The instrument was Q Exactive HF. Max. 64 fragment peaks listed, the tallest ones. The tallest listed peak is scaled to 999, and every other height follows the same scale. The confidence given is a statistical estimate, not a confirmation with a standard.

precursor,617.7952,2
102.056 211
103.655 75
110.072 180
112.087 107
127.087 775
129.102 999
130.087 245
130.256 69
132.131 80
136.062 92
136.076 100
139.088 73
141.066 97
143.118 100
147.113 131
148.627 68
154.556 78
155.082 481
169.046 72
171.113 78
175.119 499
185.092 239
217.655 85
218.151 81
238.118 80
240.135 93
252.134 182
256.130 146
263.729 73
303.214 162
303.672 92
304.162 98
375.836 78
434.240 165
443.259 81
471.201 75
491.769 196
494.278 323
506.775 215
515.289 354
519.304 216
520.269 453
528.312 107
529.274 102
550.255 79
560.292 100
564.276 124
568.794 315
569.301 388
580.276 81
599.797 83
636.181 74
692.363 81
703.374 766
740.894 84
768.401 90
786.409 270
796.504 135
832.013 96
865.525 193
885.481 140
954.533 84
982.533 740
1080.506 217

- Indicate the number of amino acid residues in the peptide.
  11 residues long.

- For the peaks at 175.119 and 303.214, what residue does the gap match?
  The observed gap, 128.095, agrees with the residue mass of lysine (K), 128.095.

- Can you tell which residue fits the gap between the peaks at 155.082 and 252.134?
  The step is 97.052; proline (P) has residue mass 97.053 and matches it.

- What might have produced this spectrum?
    GPPVT(+79.97)PSSEKR, 0.99

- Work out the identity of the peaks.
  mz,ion
102.06,Imm-E
112.09,Imm-R-NH3
127.09,a2
155.08,b2
175.12,y1
185.09,internal-PS
252.13,b3
303.21,y2
434.24,b5-H3PO4
491.77,y9-H3PO4++
580.28,y10-H2O++
703.37,y6
786.41,y7-H3PO4
885.48,y8-H3PO4
982.53,y9-H3PO4
1080.51,y9